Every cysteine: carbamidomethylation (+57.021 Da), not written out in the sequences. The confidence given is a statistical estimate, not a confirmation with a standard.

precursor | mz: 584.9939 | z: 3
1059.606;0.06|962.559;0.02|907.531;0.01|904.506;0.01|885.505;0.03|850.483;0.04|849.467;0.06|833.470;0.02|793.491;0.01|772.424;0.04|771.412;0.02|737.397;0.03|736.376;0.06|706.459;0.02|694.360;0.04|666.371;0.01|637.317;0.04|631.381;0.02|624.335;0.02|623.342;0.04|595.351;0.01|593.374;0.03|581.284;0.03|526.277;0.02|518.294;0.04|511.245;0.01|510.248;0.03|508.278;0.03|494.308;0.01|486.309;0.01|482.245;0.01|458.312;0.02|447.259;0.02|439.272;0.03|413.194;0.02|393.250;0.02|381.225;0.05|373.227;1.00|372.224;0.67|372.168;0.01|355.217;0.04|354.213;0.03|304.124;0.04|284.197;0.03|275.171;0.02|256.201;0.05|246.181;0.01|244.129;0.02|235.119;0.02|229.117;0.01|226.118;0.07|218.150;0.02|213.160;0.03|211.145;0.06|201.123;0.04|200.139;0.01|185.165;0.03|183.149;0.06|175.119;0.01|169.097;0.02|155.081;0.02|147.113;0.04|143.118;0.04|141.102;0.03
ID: APGFAHLPLIVEDFVK (confidence 99%)
Modifications: none | Formula: C85H129N19O21 | Monoisotopic mass: 1751.9610 Da | Error: -0.7 ppm | Backbone bonds with an ion: 12 of 15 | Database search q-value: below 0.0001 | Species: Bos taurus
Interpreted peaks: a2 (141.10), y1 (147.11), b2 (169.10), b3 (226.12), y2 (246.18), y3 (393.25), y4 (508.28), b6 (581.28), y5 (637.32), a7 (666.37), b7 (694.36), y6 (736.38), y7 (849.47), b9 (904.51), y8 (962.56), y9 (1059.61)
Probable co-eluting peptide: DINQEVYNFLATAGAK (3+), giving y2 (218.15), b2 (229.12), y3 (275.17), y5 (447.26), y6 (518.29), y7 (631.38)

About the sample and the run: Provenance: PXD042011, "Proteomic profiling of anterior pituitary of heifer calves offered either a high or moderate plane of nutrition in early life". This one is from Bos taurus. Sample conditions: material: anterior pituitary; treatment: high plane of nutrition; time: 21 weeks of age. The protease here was trypsin. Instrument: Q Exactive HF (fragmentation by HCD).